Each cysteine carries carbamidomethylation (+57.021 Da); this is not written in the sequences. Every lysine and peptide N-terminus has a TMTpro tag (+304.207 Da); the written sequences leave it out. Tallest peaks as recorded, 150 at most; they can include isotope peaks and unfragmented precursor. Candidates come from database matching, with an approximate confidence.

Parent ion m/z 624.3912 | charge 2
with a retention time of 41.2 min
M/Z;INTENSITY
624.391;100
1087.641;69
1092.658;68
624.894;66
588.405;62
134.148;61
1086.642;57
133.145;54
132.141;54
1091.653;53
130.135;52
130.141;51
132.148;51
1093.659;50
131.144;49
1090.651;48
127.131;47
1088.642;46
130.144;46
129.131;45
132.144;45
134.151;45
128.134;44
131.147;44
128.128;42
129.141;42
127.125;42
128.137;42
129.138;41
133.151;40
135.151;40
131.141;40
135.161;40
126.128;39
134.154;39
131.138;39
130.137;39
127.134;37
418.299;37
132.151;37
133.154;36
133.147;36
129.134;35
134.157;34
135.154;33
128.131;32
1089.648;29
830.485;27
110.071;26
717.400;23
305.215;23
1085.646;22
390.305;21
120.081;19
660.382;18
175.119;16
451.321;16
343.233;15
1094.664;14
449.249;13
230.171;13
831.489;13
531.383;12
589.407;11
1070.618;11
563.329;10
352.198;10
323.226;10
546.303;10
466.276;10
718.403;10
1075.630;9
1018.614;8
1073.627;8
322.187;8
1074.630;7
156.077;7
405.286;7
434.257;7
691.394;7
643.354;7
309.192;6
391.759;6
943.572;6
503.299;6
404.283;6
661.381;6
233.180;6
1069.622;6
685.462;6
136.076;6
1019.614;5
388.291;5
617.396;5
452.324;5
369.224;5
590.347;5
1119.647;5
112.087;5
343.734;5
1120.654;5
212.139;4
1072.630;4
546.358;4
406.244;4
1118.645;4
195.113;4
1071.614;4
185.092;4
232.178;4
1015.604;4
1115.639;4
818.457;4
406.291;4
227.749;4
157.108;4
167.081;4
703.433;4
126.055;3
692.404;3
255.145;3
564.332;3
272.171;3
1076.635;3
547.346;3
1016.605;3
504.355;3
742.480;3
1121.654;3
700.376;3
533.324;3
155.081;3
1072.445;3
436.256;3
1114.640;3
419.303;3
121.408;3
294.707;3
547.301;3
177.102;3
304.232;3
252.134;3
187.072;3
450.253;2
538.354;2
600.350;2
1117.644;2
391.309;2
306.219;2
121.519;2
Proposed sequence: LLGPPPPPR, 0.99
Calculated monoisotopic mass: 1246.7722 Da | Explained intensity: 71% | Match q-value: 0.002 | Organism: Homo sapiens
Fragment ions: {"175.119": "y1", "272.171": "y2", "369.224": "y3", "466.276": "y4", "563.329": "y5", "660.382": "y6", "717.400": "y7", "830.485": "y8", "418.299": "b1", "531.383": "b2", "588.405": "b3", "685.462": "b4", "157.108": "y1-H2O", "255.145": "y2-NH3", "352.198": "y3-NH3", "449.249": "y4-NH3", "546.303": "y5-NH3", "643.354": "y6-NH3", "700.376": "y7-NH3", "390.305": "a1", "624.391": "p^2", "252.134": "internal GPP", "112.087": "immonium R-NH3", "305.215": "tag ion", "126.128": "reporter ion", "127.125": "reporter ion", "127.131": "reporter ion", "127.134": "reporter ion", "128.128": "reporter ion", "128.131": "reporter ion", "128.134": "reporter ion", "128.137": "reporter ion", "129.131": "reporter ion", "129.134": "reporter ion", "129.138": "reporter ion", "129.141": "reporter ion", "130.135": "reporter ion", "130.137": "reporter ion", "130.141": "reporter ion", "130.144": "reporter ion", "131.138": "reporter ion", "131.141": "reporter ion", "131.144": "reporter ion", "131.147": "reporter ion", "132.141": "reporter ion", "132.144": "reporter ion", "132.148": "reporter ion", "132.151": "reporter ion", "133.145": "reporter ion", "133.147": "reporter ion", "133.151": "reporter ion", "133.154": "reporter ion", "134.148": "reporter ion", "134.151": "reporter ion", "134.154": "reporter ion", "134.157": "reporter ion", "135.151": "reporter ion", "135.154": "reporter ion", "135.161": "reporter ion", "306.219": "tag ion+i", "391.309": "a1+i", "419.303": "b1+i", "450.253": "y4-NH3+i", "547.301": "y5-NH3+i", "564.332": "y5+i", "589.407": "b3+i", "624.894": "p^2+i", "661.381": "y6+i", "718.403": "y7+i", "831.489": "y8+i"}

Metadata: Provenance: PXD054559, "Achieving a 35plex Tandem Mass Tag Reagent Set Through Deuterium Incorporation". organism=Homo sapiens. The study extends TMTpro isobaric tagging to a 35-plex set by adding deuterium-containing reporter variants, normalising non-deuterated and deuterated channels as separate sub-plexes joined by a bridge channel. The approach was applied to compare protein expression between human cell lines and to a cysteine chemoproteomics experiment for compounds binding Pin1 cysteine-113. Sample details: material: cells. Protease: trypsin. The peptide ions were fragmented by HCD.